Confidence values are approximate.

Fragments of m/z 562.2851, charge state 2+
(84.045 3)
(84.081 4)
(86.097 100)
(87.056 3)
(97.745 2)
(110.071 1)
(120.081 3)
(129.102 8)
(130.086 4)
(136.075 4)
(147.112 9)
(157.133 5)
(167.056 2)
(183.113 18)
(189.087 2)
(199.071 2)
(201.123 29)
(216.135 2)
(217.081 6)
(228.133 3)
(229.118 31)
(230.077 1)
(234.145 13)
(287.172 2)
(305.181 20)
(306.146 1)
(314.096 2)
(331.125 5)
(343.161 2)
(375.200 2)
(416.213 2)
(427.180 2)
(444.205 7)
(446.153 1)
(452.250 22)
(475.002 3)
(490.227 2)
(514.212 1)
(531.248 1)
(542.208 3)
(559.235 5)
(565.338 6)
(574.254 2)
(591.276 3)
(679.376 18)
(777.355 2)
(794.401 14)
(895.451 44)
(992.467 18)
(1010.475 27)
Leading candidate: LDTDNLFASK
Match confidence: 0.99
Theoretical neutral mass: 1122.5557 Da; Share of listed intensity explained: 89%; Bond coverage: 9 of 9; Order not fixed by the main ion series: none
Peak annotations:
86.097 imm. L/I
895.451 y_8
229.118 b_2
201.123 a_2
1010.475 y_9
452.250 y_4
305.181 y_3
679.376 y_6
992.467 y_9-H2O
794.401 y_7
234.145 y_2
147.112 y_1
129.102 y_1-H2O
444.205 int. TDNL
565.338 y_5
217.081 int. DT
331.125 int. TDN
559.235 b_5
84.081 imm. K-NH3
130.086 y_1-NH3
120.081 imm. F
542.208 b_5-NH3
87.056 imm. N
228.133 int. NL
427.180 b_4-H2O
216.135 y_2-H2O
343.161 int. DNL
375.200 int. NLF
189.087 int. DT-CO
199.071 int. DT-H2O
287.172 y_3-H2O
490.227 int. DNLF
306.146 int. FAS
446.153 int. DTDN
230.077 int. DN

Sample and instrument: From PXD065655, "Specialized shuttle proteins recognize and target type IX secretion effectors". Species: Flavobacterium johnsoniae. Recorded for this sample: strain: CJ1827 (streptomycin-resistant derivative of ATCC 17061); material: cell lysate; medium: Casitone Yeast Extract (CYE); extract: anti-GFP co-immunoprecipitation after DSSO cross-linking. Enzyme used for proteolysis: trypsin. Instrument: Q Exactive Plus. The software merged each recognised isotope cluster into one peak at charge 1.